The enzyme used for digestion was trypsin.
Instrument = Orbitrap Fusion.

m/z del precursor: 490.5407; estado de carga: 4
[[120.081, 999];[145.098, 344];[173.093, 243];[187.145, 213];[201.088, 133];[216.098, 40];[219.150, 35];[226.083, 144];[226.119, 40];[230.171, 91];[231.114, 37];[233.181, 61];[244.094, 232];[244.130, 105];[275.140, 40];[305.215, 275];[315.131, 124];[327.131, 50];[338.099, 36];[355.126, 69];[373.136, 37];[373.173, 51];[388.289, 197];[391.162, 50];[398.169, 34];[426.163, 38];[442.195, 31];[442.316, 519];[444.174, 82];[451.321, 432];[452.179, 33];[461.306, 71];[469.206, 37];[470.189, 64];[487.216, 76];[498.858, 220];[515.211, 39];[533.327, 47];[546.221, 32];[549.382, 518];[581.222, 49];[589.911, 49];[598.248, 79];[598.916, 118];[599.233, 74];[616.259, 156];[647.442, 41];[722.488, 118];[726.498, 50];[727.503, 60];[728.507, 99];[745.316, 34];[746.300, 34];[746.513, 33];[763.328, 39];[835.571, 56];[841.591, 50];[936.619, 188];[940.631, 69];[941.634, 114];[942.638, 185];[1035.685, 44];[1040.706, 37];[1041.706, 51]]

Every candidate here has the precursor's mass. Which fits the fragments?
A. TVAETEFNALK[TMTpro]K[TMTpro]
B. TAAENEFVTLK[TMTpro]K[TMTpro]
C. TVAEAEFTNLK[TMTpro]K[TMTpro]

Choice B (TAAENEFVTLK[TMTpro]K[TMTpro]). b and y ions matched in the spectrum: 3 for A, 11 for B and 3 for C.

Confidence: confident
Annotation: y1 451.321 | y2++ 442.316 | y3++ 498.858 | y4++ 549.382 | y5++ 598.916 | b2 173.093 | b3 244.130 | b4 373.173 | b5 487.216 | b6 616.259 | b7 763.328 | y5-H2O++ 589.911 | b3-H2O 226.119 | b5-H2O 469.206 | b5-NH3 470.189 | b6-H2O 598.248 | b6-NH3 599.233 | b7-H2O 745.316 | b7-NH3 746.300 | a2 145.098 | int AE 201.088 | int EN-CO 216.098 | int EN-H2O 226.083 | int EN 244.094 | int AEN 315.131 | int ENE-H2O 355.126 | int ENE 373.136 | int NEF 391.162 | int AENE 444.174 | int TLK[TMTpro] 647.442 | int VTLK[TMTpro] 746.513 | imm(F) 120.081 | intact tag 305.215